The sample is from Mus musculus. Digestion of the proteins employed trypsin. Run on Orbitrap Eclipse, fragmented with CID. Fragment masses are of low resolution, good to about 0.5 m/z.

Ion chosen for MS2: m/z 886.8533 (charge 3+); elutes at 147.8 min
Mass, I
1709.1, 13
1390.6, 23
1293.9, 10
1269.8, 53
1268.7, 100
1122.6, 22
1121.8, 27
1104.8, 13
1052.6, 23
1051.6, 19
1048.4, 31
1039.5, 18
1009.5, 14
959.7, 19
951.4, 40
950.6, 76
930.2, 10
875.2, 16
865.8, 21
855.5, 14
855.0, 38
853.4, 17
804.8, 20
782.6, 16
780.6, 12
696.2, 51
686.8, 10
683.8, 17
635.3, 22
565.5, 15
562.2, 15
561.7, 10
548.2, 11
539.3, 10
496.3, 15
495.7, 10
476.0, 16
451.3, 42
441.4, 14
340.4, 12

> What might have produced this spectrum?
(+304.21)-LFVQSEIFPLETPAFAIK(+304.21), probability 0.99

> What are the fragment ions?
y1 at 451.3, y6^2 at 476.0, b2 at 565.5, y3 at 635.3, b9^2 at 683.8, y10^2 at 696.2, y4 at 782.6, b11^2 at 804.8, y5 at 853.4, b12^2 at 855.0, b14-H2O^2 at 930.2, y6 at 950.6, y6 M+1 at 951.4, b16^2 at 1048.4, y7 at 1051.6, b17^2 at 1104.8, b8 at 1268.7, b8 M+1 at 1269.8, y9 at 1293.9, y10 at 1390.6, b12 at 1709.1

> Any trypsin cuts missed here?
No missed sites.